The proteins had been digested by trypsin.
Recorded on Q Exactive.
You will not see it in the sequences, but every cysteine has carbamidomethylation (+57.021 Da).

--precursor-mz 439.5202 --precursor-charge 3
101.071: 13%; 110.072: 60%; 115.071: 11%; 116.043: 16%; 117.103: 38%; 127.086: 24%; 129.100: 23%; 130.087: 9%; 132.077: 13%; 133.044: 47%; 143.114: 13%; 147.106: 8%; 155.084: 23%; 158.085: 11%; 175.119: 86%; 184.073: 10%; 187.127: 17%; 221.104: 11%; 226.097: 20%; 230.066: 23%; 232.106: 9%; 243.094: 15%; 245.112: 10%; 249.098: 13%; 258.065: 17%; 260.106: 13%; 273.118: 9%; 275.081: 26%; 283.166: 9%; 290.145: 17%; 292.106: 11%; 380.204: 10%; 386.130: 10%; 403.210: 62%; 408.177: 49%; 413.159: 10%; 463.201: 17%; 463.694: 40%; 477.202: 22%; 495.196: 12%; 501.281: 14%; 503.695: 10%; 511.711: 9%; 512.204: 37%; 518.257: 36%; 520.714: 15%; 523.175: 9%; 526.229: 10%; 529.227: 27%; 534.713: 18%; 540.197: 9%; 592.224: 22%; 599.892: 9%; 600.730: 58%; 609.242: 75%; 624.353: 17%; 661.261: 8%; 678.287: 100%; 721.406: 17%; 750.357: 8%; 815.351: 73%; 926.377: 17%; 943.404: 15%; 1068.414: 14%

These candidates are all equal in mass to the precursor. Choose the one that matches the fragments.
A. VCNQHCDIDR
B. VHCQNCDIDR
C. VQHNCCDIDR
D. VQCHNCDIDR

Selected: A, VCNQHCDIDR.

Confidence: 0.99
Peak identities:
101.071 → imm Q
110.072 → imm H
133.044 → imm C(cam)
175.119 → y1
260.106 → b2
273.118 → y2-NH3
275.081 → CN internal
290.145 → y2
408.177 → y6(2+)
463.201 → y7-H2O(2+)
463.694 → y7-NH3(2+)
518.257 → y4
520.714 → y8-NH3(2+)
529.227 → y8(2+)
540.197 → CNQH internal
600.730 → y9-NH3(2+)
609.242 → y9(2+)
661.261 → y5-NH3
678.287 → y5
815.351 → y6
926.377 → y7-NH3
943.404 → y7